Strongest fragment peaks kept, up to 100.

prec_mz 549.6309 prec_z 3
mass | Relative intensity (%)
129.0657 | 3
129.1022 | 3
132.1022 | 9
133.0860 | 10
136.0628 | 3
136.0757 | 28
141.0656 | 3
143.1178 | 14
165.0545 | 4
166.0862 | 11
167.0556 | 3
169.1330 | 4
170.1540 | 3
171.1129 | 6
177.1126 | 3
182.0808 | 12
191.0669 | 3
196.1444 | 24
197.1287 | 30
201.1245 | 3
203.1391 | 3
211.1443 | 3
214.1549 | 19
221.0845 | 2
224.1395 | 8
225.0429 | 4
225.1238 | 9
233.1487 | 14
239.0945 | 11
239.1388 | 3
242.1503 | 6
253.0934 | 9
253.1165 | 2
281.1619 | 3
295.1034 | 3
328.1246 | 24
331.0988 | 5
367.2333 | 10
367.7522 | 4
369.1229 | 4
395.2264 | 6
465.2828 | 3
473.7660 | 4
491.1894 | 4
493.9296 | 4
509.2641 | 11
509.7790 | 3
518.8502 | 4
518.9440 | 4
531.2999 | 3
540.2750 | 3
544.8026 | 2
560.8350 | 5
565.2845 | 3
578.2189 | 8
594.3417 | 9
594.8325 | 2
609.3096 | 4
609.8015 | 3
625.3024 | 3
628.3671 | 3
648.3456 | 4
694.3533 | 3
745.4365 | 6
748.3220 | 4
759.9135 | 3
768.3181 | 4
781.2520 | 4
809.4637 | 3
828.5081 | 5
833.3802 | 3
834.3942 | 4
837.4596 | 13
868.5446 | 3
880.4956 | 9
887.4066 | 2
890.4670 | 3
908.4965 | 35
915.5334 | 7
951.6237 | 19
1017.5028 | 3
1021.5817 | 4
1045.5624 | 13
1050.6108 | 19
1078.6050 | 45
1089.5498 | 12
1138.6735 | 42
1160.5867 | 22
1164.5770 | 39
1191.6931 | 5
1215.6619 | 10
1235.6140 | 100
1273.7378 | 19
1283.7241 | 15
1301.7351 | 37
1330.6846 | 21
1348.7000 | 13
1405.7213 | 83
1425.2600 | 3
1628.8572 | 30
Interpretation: QLGLAFLRGLSYHDG
Posterior probability: 99%
Modified residues: none
Elemental formula: C75H115N21O21
Calculated mass: 1645.8576 Da
Intensity explained: 48%
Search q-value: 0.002
From protein: Tumor necrosis factor ligand superfamily member 14 (TNFSF14, O43557)
Precursor neutral mass: 1645.871 Da
Residues whose order the peaks leave open: L7-R8, G9-L10, D14-G15
Peak annotations:
- 1235.6140: y11
- 1405.7213: y13
- 1138.6735: b11-H2O
- 1164.5770: y10
- 1301.7351: b12-H2O
- 136.0757: immonium Y
- 328.1246: y3
- 1330.6846: y12-H2O
- 214.1549: a2
- 143.1178: internal LG-CO
- 1348.7000: y12
- 509.2641: y9^2+
- 225.1238: b2-NH3
- 253.0934: internal HD
- 224.1395: b2-H2O
- 578.2189: y5
- 242.1503: b2
- 395.2264: b4-NH3
- 171.1129: internal LG
- 491.1894: y4
- 609.3096: y11-H2O^2+
- 748.3220: y7
- 201.1245: internal LS
- 191.0669: y2
- 1017.5028: y9
- 694.3533: y13-H2O^2+
- 759.9135: y14^2+
- 609.8015: y11-NH3^2+
- 465.2828: b5-H2O
- 281.1619: b3-H2O
- 887.4066: y8-NH3

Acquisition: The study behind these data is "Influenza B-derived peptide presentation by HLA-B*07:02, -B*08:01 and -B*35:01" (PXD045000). The sample material stems from Homo sapiens. The study identifies influenza B virus peptides presented by HLA-B*07:02, -B*08:01 and -B*35:01, using C1R B-lymphoblastoid cells transfected with each allele, infected with influenza B or left uninfected, and profiling HLA class I immunopeptidomes. This deposit holds the uninfected C1R.B*07:02 and C1R.B*35:01 samples, each split into 9 peptide fraction pools. Conditions of this sample: strain: C1R.B*35:01; material: B-lymphoblastoid cells; genotype: transfected with HLA-B*35:01; treatment: uninfected; extract: HLA class I peptides immunopurified with W6/32 antibody; fraction: pool 1. The spectra come from peptides that were not subjected to protease digestion. Recorded on Q Exactive.